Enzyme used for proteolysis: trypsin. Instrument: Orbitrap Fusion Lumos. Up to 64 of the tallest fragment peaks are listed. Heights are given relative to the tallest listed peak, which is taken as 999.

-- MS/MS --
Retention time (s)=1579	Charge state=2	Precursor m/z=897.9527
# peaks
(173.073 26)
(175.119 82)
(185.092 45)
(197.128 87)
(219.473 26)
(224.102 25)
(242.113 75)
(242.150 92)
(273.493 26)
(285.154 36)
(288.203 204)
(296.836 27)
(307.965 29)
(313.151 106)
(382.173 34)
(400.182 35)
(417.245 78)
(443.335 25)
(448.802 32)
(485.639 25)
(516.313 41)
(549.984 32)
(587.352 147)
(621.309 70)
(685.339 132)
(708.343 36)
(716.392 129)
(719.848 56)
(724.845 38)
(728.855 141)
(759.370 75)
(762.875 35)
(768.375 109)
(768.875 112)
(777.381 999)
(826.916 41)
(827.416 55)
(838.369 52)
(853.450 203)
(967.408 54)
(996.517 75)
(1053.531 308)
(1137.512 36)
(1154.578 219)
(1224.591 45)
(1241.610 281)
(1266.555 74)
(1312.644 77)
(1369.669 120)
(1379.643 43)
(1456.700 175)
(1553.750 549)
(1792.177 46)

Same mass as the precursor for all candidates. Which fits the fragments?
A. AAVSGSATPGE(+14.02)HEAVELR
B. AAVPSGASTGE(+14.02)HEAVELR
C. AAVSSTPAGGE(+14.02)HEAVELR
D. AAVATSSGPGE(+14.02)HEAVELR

B fits best. The counts of b and y ions that match are 13 for A, 21 for B, 14 for C and 13 for D.

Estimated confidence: 90%
Identified fragments: y15 2+ (777.38); y15 (1553.75); y9 (1053.53); y11 (1241.61); y10 (1154.58); y2 (288.20); y7 (853.45); y14 (1456.70); y5 (587.35); y14 2+ (728.86); y13 2+ (685.34); y6 (716.39); y13 (1369.67); y15-H2O 2+ isotope (768.88); y15-H2O 2+ (768.38); internal PSGA (313.15); b3 (242.15); internal VP (197.13); y1 (175.12); y3 (417.25); y12 (1312.64); internal PSG (242.11); y8 (996.52); y11 2+ (621.31); y14-H2O 2+ (719.85); y16 2+ isotope (827.42); internal PS (185.09); y11-NH3 (1224.59); y16 2+ (826.92); y4 (516.31); internal PSGAS (400.18); internal PSG-H2O (224.10)